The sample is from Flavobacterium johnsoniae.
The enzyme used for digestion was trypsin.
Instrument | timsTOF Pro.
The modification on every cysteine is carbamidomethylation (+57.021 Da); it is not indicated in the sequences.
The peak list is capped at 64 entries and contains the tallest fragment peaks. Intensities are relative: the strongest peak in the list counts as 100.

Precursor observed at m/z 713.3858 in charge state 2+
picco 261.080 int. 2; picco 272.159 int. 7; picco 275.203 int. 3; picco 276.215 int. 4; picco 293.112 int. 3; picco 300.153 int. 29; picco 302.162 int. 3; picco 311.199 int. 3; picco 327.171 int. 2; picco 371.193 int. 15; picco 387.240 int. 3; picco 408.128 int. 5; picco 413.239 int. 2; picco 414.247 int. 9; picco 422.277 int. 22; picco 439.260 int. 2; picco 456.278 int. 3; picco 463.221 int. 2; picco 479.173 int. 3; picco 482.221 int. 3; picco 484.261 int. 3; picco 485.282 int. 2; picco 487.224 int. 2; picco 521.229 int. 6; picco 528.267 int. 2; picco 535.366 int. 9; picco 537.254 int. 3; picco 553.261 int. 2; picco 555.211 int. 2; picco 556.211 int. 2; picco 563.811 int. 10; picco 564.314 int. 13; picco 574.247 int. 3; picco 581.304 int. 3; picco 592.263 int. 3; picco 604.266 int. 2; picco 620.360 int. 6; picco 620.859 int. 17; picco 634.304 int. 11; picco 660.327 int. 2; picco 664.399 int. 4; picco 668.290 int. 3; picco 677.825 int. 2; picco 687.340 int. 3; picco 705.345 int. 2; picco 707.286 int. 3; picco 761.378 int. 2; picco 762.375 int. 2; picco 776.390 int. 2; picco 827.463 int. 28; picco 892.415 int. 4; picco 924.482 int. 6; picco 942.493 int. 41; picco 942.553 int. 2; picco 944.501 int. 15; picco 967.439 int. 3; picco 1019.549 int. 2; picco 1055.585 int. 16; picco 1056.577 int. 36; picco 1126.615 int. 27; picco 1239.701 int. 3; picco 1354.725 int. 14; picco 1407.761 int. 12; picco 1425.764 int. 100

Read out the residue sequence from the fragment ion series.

The 2+ precursor at m/z 713.3858 corresponds to a neutral mass of 1424.757 Da.

The y ions, taken from the C-terminus, build up from water plus a proton (19.018):
y2 275.203: +256.185 = a gap consistent with K + K
y3 422.277: +147.074 = F
y4 535.366: +113.089 = L/I
y5 664.399: +129.033 = E
y6 827.463: +163.064 = Y
y7 942.493: +115.030 = D
y8 1055.585: +113.092 = L/I
y9 1126.615: +71.030 = A
y10 1239.701: +113.086 = L/I
y11 1354.725: +115.024 = D
Spacing between the final y ion and MH+: 71.04 = A

Reading from the N-terminal end, the b series starts at a proton (1.007):
b 300.153: +299.146 = a gap, perhaps L/I + W
b 371.193: +71.040 = A
b 762.375: +391.182 = a gap (residues unknown)

Result: ADLALDYELF[256.185 Da], incomplete where a mass is shown. L stands for leucine or isoleucine, which have the same mass.

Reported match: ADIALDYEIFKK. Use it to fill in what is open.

256.185 = KK (calculated 256.190)
Peptide mass: 1424.755 Da (calculated).

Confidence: firm
Identified fragments:
  272.159 a3
  275.203 y2
  293.112 internal YE
  300.153 b3
  371.193 b4
  413.239 internal DIAL
  422.277 y3
  463.221 internal ALDY
  535.366 y4
  563.811 y9^2
  564.314 y9^2+i
  581.304 b6-H2O
  620.360 y10^2
  664.399 y5
  762.375 b7
  827.463 y6
  924.482 y7-H2O
  942.493 y7
  1055.585 y8
  1126.615 y9
  1239.701 y10
  1354.725 y11
  1425.764 precursor